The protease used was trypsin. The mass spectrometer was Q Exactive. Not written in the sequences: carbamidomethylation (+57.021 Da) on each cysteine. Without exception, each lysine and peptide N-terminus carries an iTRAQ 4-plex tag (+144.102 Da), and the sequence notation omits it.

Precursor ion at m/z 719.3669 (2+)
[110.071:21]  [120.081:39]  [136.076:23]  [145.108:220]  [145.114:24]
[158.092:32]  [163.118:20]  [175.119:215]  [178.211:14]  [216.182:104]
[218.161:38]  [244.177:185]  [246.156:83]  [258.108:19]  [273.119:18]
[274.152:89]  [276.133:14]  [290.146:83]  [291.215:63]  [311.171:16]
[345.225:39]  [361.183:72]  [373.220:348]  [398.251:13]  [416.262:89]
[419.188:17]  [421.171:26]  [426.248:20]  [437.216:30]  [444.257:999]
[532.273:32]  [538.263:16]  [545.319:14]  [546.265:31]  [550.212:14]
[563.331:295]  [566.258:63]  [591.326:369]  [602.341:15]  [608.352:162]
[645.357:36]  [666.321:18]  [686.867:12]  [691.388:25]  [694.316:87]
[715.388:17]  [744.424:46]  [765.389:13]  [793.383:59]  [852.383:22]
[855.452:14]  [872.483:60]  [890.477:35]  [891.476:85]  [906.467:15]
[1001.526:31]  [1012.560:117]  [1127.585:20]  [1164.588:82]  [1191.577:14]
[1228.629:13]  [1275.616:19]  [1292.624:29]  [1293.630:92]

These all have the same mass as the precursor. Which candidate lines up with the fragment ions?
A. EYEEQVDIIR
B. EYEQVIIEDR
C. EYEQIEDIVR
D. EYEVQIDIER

The answer is B. Count of matched b and y ions: 7 for A, 15 for B, 9 for C and 11 for D.

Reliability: almost certain
Fragment ions: 175.119: y1 +R, 290.146: y2 +D, 419.188: y3 +E, 532.273: y4 +I, 645.357: y5 +I, 744.424: y6 +V, 872.483: y7 +Q, 1001.526: y8 +E, 1164.588: y9 +Y, 274.152: b1 +E, 437.216: b2 +Y, 566.258: b3 +E, 694.316: b4 +Q, 793.383: b5 +V, 906.467: b6 +I, 158.092: y1-NH3, 273.119: y2-NH3, 855.452: y7-NH3, 246.156: a1, 538.263: a3, 666.321: a4, 765.389: a5, 421.171: internal YEQ, 136.076: immonium Y, 145.108: tag ion